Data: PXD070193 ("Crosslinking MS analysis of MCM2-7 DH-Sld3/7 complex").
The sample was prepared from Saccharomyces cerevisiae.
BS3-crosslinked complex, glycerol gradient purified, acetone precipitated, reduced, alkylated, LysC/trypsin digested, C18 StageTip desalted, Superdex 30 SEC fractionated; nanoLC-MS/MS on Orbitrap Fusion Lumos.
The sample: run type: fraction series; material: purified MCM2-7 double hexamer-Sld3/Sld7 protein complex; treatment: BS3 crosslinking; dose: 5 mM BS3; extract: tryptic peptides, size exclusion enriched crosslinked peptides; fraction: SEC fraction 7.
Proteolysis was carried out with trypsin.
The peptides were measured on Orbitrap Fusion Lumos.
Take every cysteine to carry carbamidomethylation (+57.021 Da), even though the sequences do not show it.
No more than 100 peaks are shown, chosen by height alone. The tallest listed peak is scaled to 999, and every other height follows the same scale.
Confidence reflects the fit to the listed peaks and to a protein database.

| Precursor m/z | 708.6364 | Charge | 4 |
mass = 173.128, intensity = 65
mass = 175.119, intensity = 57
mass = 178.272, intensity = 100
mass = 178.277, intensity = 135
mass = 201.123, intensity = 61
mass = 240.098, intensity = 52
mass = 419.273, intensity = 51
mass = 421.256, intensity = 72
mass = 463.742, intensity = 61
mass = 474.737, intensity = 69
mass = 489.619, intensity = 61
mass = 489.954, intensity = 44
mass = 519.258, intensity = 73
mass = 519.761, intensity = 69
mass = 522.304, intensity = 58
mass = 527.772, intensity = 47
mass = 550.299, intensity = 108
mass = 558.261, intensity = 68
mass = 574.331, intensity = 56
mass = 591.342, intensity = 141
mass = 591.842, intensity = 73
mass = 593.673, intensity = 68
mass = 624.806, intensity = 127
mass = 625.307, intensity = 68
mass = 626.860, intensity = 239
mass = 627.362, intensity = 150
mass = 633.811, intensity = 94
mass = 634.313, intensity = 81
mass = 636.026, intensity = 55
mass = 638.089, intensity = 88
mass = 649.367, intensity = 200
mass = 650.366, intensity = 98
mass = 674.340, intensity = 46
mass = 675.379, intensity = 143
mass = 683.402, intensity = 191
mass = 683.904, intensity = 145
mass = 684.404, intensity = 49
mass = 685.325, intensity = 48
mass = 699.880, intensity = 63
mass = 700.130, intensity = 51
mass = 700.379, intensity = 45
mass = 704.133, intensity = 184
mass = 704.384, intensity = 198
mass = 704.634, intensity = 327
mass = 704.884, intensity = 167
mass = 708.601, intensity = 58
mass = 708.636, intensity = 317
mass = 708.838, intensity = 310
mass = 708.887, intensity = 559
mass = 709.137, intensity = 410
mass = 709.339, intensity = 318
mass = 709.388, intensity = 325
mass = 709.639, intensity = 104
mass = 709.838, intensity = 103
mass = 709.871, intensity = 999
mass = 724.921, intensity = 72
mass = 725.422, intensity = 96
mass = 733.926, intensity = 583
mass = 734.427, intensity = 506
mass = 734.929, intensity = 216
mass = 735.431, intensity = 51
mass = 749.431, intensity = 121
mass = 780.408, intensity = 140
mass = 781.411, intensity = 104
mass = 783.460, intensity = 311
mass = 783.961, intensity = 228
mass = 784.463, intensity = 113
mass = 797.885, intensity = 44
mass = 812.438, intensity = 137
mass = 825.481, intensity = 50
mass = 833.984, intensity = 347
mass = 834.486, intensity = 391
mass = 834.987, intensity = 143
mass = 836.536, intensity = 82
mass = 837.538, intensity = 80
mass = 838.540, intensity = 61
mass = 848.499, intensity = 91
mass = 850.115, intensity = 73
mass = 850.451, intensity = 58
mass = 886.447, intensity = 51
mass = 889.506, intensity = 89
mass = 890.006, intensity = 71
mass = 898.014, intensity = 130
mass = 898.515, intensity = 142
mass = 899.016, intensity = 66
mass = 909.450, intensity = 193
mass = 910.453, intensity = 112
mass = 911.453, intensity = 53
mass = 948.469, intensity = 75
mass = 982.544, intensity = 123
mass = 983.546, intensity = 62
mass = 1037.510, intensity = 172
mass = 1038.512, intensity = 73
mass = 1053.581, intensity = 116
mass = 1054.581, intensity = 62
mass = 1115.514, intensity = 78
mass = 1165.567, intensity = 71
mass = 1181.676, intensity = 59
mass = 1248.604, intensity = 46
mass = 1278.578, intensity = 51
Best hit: VAIHEVMEQQTVTIAKAGIHTTLNAR (confident)
Elemental formula: C122H207N37O38S
Monoisotopic mass: 2830.5123 Da
Error: +1.5 ppm
Share of listed intensity explained: 74%
Bonds covered: 19 of 25
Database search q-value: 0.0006
From protein: DNA replication licensing factor MCM3 (MCM3, P24279)
Location: 484-509
Observed mass: 2830.516 Da
Residues whose order the peaks leave open: V1-I3, G18-I19, T22-A25
Assignments: int(TV-CO) at 173.128; y1 at 175.119; int(TV) at 201.123; b4 at 421.256; y14+++ at 489.619; y14+++ isotope at 489.954; b9++ at 519.258; b9++ isotope at 519.761; a5 at 522.304; b5 at 550.299; y5 at 574.331; y11++ at 591.342; y11++ isotope at 591.842; b11-H2O++ at 624.806; b11-H2O++ isotope at 625.307; y12++ at 626.860; y12++ isotope at 627.362; b11++ at 633.811; b11++ isotope at 634.313; b6 at 649.367; b6 isotope at 650.366; b12-H2O++ at 674.340; y6 at 675.379; y13++ at 683.402; y13++ isotope at 683.904; y13++ 2nd isotope at 684.404; precursor-H2O++++ at 704.133; precursor-NH3++++ at 704.384; precursor-NH3++++ isotope at 704.634; precursor-NH3++++ 2nd isotope at 704.884; precursor++++ at 708.636; precursor++++ isotope at 708.887; precursor++++ 2nd isotope at 709.137; precursor++++ 3rd isotope at 709.388; y14-H2O++ at 724.921; y14-H2O++ isotope at 725.422; y14++ at 733.926; y14++ isotope at 734.427; y14++ 2nd isotope at 734.929; y14++ 3rd isotope at 735.431; b7 at 780.408; b7 isotope at 781.411; y15++ at 783.460; y15++ isotope at 783.961; y15++ 2nd isotope at 784.463; y7 at 812.438; y16++ at 833.984; y16++ isotope at 834.486; y16++ 2nd isotope at 834.987; y23+++ at 850.115; y23+++ isotope at 850.451; y17-NH3++ at 889.506; y17-NH3++ isotope at 890.006; y17++ at 898.014; y17++ isotope at 898.515; y17++ 2nd isotope at 899.016; b8 at 909.450; b8 isotope at 910.453; b8 2nd isotope at 911.453; y9 at 982.544; y9 isotope at 983.546; b9 at 1037.510; b9 isotope at 1038.512; y10 at 1053.581; y10 isotope at 1054.581; b10 at 1165.567; y11 at 1181.676; b11-H2O at 1248.604